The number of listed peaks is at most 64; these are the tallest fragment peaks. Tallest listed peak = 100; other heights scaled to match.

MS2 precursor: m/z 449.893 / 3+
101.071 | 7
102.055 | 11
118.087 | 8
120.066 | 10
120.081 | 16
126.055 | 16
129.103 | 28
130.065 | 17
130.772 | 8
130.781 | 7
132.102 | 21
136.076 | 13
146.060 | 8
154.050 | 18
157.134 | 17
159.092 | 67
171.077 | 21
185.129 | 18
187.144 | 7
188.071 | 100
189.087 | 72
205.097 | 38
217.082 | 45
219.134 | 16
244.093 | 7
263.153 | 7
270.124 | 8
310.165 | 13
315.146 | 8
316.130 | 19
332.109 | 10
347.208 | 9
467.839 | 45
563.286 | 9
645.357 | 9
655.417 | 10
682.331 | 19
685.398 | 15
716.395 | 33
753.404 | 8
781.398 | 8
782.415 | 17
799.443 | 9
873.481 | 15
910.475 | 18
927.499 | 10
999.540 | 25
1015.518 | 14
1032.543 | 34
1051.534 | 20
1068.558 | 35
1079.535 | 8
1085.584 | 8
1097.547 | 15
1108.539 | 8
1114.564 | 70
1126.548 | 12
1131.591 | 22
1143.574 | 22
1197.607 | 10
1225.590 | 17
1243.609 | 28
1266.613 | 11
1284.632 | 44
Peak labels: 205.097 y1+; 1131.591 y9+; 217.082 b2+; 332.109 b3+; 1015.518 b9+; 1143.574 b10+; 315.146 y2-H2O+; 316.130 y2-NH3+; 999.540 y8-NH3+; 1114.564 y9-NH3+; 1243.609 y10-NH3+; 1126.548 b10-NH3+; 563.286 b10-H2O++; 189.087 a2+; 101.071 imm Q; 102.055 imm E; 159.092 imm W
What it could be:
  SEDARKTINQW (90%)
Modified residues: none; Elemental formula: C57H90N18O20; Calculated monoisotopic mass: 1346.6579 Da; Matched intensity: 37%; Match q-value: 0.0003; Species: Homo sapiens; Order not shown by the fragments: S1-E2, A4-N9

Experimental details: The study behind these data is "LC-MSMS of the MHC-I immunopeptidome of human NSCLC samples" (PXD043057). In terms of species, the sample is from Homo sapiens. Sample details: material: lung tumor tissue; clinical group: non-small cell lung carcinoma; extract: MHC class I immunoprecipitation (W6/32), eluted peptides. No protease digestion was performed before the peptides were measured. Recorded on orbitrap.